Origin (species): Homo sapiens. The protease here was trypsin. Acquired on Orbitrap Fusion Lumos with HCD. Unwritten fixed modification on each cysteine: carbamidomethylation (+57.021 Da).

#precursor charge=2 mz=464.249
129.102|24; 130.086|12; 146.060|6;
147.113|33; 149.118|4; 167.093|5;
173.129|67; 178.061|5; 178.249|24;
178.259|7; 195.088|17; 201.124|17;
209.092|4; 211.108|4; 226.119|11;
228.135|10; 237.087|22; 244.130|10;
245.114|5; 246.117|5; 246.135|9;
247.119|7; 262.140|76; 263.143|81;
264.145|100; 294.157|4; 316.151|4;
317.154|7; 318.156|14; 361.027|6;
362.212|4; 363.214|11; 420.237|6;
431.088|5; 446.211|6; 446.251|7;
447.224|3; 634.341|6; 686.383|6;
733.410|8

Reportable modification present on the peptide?
The answer is no.

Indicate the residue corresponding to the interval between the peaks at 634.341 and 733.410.
The observed gap, 99.069, agrees with the residue mass of valine (V), 99.068.

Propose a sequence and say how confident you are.
1. GHVTISADK, probability 0.98

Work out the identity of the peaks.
{"y1-H2O": 129.102, "y1-NH3": 130.086, "y1": 147.113, "a2": 167.093, "b2": 195.088, "y2-H2O": 244.130, "y2-NH3": 245.114, "y2": 262.140, "b3": 294.157, "y3-NH3": 316.151, "y6": 634.341, "y7": 733.410}